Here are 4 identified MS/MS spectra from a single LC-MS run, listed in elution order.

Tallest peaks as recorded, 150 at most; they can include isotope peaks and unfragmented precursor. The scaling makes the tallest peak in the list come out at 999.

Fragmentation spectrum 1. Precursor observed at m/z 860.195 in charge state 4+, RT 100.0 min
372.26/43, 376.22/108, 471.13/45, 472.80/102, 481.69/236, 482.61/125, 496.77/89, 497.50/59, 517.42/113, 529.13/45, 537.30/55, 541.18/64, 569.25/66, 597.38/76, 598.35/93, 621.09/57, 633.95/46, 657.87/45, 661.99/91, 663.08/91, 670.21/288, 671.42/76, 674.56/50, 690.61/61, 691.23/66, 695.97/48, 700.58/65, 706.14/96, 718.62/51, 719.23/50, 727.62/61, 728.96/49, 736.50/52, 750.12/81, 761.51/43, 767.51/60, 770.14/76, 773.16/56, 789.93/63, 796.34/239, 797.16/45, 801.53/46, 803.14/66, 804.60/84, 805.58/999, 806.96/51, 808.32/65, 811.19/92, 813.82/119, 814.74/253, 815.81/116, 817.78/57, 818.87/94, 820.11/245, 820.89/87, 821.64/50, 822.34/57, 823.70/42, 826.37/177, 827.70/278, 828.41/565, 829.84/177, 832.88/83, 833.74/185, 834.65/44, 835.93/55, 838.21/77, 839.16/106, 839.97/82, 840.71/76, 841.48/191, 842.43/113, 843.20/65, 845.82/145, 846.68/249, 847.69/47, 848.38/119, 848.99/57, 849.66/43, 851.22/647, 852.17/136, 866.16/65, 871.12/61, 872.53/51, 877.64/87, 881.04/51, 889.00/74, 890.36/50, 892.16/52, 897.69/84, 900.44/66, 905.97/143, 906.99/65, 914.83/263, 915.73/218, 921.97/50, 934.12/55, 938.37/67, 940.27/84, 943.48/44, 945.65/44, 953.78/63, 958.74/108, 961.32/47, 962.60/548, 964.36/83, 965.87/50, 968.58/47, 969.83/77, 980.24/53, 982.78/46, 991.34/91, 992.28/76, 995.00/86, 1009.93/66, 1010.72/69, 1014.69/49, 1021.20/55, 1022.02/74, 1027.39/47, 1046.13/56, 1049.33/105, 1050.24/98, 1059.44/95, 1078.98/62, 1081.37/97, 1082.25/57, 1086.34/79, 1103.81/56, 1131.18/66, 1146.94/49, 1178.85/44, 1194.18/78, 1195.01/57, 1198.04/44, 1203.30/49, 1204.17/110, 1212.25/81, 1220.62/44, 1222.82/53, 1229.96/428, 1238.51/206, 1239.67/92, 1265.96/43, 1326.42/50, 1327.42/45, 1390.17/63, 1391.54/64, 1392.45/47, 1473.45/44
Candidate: [TMT6plex]-AQLQPGSVAGQGGQTPAPLQSDSAPEDGTSK[TMT6plex], probable
PTMs: a TMT 6/10/11-plex tag on the N-terminus and a TMT 6/10/11-plex tag on K31; Bond coverage: 10 of 30; Protein match: G protein regulated inducer of neurite outgrowth 2 (Gprin2, A0A2I3BRN2)
What each peak is:
y1: 376.22
y5: 736.50
y7: 962.60
y8^2+: 517.42
y11^2+: 661.99
y16^2+: 914.83
b4: 670.21
b5: 767.51
b8: 1010.72
b15^2+: 805.58
b19^2+: 995.00
y6-NH3: 848.38
b24-H2O^2+: 1229.96

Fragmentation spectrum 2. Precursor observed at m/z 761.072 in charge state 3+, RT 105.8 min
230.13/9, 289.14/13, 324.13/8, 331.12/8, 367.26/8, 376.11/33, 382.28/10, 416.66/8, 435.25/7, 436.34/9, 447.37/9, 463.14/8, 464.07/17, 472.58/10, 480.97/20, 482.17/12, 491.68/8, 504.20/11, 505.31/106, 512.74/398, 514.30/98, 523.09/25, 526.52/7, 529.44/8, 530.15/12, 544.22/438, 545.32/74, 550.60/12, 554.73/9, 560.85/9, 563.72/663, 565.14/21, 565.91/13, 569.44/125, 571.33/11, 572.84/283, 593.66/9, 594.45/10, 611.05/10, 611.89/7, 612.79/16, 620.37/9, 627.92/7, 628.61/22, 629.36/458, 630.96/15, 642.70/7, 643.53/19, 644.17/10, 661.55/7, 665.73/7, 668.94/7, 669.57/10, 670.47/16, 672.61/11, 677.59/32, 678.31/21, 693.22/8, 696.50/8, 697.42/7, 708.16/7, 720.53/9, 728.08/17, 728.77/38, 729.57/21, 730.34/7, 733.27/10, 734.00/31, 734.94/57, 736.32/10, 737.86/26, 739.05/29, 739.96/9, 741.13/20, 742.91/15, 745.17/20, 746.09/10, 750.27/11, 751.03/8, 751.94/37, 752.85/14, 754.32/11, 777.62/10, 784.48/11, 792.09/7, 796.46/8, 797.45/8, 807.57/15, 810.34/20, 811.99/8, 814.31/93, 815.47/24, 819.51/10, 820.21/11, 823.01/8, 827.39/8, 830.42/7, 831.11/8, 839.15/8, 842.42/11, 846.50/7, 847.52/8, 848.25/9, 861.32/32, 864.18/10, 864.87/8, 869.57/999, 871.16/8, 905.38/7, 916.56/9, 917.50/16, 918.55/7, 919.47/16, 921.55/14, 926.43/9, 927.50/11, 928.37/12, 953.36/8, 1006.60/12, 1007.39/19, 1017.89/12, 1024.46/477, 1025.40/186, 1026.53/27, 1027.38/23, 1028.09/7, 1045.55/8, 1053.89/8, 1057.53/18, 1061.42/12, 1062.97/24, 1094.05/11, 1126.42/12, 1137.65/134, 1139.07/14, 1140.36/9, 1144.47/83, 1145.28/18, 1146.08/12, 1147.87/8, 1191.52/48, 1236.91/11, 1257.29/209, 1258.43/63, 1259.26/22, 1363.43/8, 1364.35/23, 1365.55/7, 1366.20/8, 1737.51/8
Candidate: [TMT6plex]-GPEDSQTTVLPIGNVPASNR, confident
PTMs: a TMT 6/10/11-plex tag on the N-terminus; Bond coverage: 6 of 19; Protein match: Zinc transporter ZIP12 (Slc39a12, Q5FWH7)
What each peak is:
y3: 376.11
y5: 544.22
y8: 814.31
y10: 1024.46
y10^2+: 512.74
y11: 1137.65
y11^2+: 569.44
b9: 1144.47
b9^2+: 572.84
b10^2+: 629.36
b11^2+: 678.31
b15^2+: 869.57
b8-H2O^2+: 514.30
y5 M+1: 545.32
y8 M+1: 815.47
y10 M+1: 1025.40
b9 M+1: 1145.28

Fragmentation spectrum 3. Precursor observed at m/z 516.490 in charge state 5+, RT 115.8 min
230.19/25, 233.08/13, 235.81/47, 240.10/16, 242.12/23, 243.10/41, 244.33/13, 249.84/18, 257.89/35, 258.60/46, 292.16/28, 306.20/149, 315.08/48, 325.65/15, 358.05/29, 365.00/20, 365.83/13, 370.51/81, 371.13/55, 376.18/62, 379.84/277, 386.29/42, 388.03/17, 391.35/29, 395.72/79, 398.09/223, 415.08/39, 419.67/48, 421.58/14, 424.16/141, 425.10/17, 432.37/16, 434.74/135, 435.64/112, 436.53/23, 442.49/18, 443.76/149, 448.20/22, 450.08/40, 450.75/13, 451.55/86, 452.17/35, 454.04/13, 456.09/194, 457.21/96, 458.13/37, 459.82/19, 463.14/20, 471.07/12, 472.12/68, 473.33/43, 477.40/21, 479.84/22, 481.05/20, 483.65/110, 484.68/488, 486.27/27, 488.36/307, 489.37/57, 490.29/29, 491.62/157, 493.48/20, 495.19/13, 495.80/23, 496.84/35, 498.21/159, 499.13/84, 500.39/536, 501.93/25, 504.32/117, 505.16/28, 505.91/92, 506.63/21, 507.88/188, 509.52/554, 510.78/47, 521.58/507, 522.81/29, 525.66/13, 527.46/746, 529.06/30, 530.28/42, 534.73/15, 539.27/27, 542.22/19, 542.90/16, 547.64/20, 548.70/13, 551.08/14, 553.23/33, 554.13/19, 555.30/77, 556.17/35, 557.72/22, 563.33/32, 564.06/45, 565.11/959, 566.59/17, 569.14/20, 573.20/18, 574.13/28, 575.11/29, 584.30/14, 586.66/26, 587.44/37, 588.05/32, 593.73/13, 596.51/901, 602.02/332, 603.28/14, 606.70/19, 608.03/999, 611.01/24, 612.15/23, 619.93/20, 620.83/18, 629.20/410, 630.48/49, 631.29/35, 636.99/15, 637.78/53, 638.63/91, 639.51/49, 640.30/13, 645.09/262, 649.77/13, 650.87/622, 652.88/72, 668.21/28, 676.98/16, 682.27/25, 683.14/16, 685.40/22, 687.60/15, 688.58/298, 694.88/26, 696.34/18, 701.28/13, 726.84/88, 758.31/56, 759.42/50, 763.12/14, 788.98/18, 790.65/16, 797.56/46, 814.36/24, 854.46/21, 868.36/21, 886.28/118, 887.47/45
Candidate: [TMT6plex]-QGTLEQLQFIPGHHLPQHLR, confident
PTMs: a TMT 6/10/11-plex tag on the N-terminus; Bond coverage: 10 of 19
What each peak is:
y4: 553.23
y10^2+: 596.51
y12^2+: 726.84
y12^3+: 484.68
y13^3+: 527.46
y14^3+: 565.11
y16^3+: 650.87
y17^3+: 688.58
b1: 358.05
b2: 415.08
b4: 629.20
b5: 758.31
b6: 886.28
b6^2+: 443.76
b3-H2O: 498.21
a3: 488.36
b2-NH3 or y10^3+: 398.09
b6 M+1: 887.47

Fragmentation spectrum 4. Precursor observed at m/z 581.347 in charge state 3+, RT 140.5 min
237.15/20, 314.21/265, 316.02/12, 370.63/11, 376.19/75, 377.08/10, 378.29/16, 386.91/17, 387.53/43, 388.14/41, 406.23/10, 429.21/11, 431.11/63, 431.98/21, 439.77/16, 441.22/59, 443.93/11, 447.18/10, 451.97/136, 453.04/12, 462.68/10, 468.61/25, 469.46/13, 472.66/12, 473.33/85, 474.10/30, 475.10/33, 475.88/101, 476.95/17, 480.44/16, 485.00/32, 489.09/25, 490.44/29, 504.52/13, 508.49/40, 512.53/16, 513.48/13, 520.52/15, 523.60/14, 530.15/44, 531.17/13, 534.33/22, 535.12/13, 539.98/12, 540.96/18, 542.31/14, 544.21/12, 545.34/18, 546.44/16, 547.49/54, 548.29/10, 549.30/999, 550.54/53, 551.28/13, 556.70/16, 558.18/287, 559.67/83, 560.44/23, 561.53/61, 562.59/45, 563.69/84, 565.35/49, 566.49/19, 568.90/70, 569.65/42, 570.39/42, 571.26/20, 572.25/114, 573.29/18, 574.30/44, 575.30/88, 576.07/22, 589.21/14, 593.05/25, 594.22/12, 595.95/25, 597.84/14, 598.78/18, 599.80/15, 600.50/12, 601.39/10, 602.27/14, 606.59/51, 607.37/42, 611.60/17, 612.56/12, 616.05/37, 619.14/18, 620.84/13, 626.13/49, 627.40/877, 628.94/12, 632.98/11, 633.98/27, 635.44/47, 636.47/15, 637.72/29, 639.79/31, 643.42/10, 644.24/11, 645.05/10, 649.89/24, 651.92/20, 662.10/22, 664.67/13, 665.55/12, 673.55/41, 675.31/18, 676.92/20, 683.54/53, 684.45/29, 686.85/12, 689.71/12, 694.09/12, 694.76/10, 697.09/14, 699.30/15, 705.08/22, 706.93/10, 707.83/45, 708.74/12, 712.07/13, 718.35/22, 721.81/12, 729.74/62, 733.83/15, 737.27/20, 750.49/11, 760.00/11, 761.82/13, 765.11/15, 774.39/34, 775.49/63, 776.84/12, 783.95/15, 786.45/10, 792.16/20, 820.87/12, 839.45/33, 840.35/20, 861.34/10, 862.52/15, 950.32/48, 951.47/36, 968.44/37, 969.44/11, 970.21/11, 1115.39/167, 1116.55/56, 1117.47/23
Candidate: [TMT6plex]-EPNLVVSFPGPK[TMT6plex], confident
PTMs: a TMT 6/10/11-plex tag on the N-terminus and a TMT 6/10/11-plex tag on K12; Bond coverage: 5 of 11; Protein match: Autophagy-related protein 2 homolog B (Atg2b, Q80XK6)
What each peak is:
y1: 376.19
y2: 473.33
y4: 627.40
y4^2+: 314.21
y5: 774.39
b3: 570.39
b7: 968.44
b8: 1115.39
b8^2+: 558.18
b7-H2O^2+: 475.88
b8-H2O^2+: 549.30
precursor-H2O^3+: 575.30
y1 M+1: 377.08
b3 M+1: 571.26
b7 M+1: 969.44
b8 M+1: 1116.55

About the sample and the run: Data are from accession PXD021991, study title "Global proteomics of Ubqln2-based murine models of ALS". The study's record names Homo sapiens and Mus musculus. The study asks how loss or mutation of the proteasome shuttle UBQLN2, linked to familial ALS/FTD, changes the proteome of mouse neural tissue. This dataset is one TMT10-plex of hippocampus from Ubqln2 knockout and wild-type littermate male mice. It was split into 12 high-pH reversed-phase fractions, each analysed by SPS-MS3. Sample conditions: material: hippocampus; tmt channels: Ubqln2 knockout and wild type littermates mixed; method: TMT10-plex SPS-MS3, Orbitrap Fusion; fraction: 12. The protein sample was treated with trypsin for digestion. Tandem mass spectra were obtained by CID. Low-resolution MS/MS; allow 0.5 m/z on fragment masses.